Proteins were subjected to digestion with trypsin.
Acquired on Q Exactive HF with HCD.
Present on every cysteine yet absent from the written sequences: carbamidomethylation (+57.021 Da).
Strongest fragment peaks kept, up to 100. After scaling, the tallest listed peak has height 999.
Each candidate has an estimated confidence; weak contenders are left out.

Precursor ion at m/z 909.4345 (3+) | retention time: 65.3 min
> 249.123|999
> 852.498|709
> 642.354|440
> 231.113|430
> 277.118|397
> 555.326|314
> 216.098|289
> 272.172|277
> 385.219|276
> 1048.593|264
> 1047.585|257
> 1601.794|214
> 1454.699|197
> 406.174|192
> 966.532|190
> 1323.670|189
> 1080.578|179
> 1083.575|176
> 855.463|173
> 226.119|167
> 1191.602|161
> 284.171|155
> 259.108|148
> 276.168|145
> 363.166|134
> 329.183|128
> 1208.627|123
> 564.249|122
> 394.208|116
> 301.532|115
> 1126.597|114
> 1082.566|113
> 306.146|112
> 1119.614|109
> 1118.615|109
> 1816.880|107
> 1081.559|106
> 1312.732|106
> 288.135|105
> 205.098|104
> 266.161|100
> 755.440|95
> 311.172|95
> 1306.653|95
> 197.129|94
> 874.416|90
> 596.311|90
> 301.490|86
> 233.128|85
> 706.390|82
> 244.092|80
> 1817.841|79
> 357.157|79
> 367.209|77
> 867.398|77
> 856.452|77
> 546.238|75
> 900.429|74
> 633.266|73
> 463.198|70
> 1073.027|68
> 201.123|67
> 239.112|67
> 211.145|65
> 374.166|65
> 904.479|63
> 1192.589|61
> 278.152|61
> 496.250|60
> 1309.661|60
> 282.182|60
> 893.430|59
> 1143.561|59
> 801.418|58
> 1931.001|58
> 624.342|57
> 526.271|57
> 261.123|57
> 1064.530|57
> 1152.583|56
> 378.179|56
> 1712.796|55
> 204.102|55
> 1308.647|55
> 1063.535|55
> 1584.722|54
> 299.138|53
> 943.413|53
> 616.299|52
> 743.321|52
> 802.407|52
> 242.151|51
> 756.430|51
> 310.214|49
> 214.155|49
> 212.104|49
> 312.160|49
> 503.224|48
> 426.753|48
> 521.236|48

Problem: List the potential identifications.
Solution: EFFGTSQLSQFMDQNNPLSGLTHK
How sure: 99%
Alternatives: none found

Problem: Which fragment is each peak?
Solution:
a2	249.123
y8	852.498
y6	642.354
b2	277.118
y5	555.326
SQ internal	216.098
y3	385.219
y14	1601.794
y13	1454.699
b3-H2O	406.174
y9	966.532
y12	1323.670
y10	1080.578
y11-NH3	1191.602
y2	284.171
b2-H2O	259.108
SQF internal	363.166
SQL internal	329.183
y11	1208.627
b5-H2O	564.249
FGT internal	306.146
y16	1816.880
FGT-H2O internal	288.135
FG internal	205.098
y2-H2O	266.161
y7	755.440
SQL-H2O internal	311.172
y12-NH3	1306.653
y11-NH3++	596.311
DQ internal	244.092
y3-H2O	367.209
y16-NH3++	900.429
b4-H2O	463.198
y19++	1073.027
LS internal	201.123
TH internal	239.112
PL internal	211.145
GTSQ internal	374.166
y21-NH3++	1143.561
y6-H2O	624.342
y19-NH3++	1064.530
y15-NH3	1712.796
y10-NH3	1063.535
y14-NH3	1584.722
QL internal	242.151
QL-CO internal	214.155
NP internal	212.104
y8++	426.753

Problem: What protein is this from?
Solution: DNA-directed RNA polymerase subunit beta (rpoB, A0ABY6IC83), residues 415 to 438.